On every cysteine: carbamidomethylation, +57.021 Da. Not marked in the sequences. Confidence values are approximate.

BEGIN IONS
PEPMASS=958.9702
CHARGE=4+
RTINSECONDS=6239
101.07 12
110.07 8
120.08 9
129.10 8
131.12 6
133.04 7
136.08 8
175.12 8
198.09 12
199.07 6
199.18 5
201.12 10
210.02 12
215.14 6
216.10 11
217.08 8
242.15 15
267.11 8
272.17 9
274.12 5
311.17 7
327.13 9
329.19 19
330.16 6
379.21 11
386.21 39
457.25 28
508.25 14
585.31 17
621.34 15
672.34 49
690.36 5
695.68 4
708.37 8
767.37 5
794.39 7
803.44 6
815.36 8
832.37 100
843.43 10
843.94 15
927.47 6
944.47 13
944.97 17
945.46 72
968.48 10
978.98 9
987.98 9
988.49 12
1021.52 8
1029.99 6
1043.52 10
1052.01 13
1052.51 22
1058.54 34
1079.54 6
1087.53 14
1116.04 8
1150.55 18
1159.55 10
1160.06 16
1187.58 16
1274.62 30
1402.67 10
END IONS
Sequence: LQHELSLM(ox)GPVVHEVSDSQAGSLQSELLCSQAGGPR
Assignment confidence: very strong
Chemical formula: C160H262N48O57S2
Theoretical neutral mass: 3831.8520 Da
Precursor error: -0.1 ppm
Intensity explained: 85%
Cleavages seen: 26 of 35
Protein: Pericentrin (PCNT, O95613)
Taxon: Homo sapiens
Measured neutral mass: 3831.852 Da
Order taken from the database: L1-Q2, L7-M8, G9-V15, S16-D17
Peak annotations:
* 101.07 = imm. Q
* 110.07 = imm. H
* 133.04 = imm. C(cam)
* 175.12 = y1
* 198.09 = internal SQ-H2O
* 199.07 = internal SE-H2O
* 201.12 = internal LS
* 216.10 = internal SQ
* 217.08 = internal SE
* 242.15 = b2
* 267.11 = internal HE
* 272.17 = y2
* 274.12 = internal LC
* 311.17 = b5++
* 329.19 = y3
* 330.16 = internal ELS
* 379.21 = b3
* 386.21 = y4
* 457.25 = y5
* 508.25 = b4
* 585.31 = y6
* 621.34 = b5
* 672.34 = y7
* 690.36 = b6-H2O
* 708.37 = b6
* 803.44 = b7-H2O
* 832.37 = y8
* 843.43 = b15++
* 843.94 = b15++ M+1
* 944.47 = b17++
* 944.97 = b17++ M+1
* 945.46 = y9
* 968.48 = b8
* 978.98 = b18-H2O++
* 987.98 = b18++
* 988.49 = b18++ M+1
* 1052.01 = b19++
* 1052.51 = b19++ M+1
* 1058.54 = y10
* 1087.53 = b20++
* 1116.04 = b21++
* 1150.55 = b22-H2O++
* 1159.55 = b22++
* 1187.58 = y11
* 1274.62 = y12
* 1402.67 = y13

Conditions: The sample was taken from Homo sapiens. Sample details: material: purified centrosomes; extract: centrosome fraction; method: nanoLC-MS/MS, Q Exactive. Digestion enzyme: trypsin. Note that fragmentation was by HCD.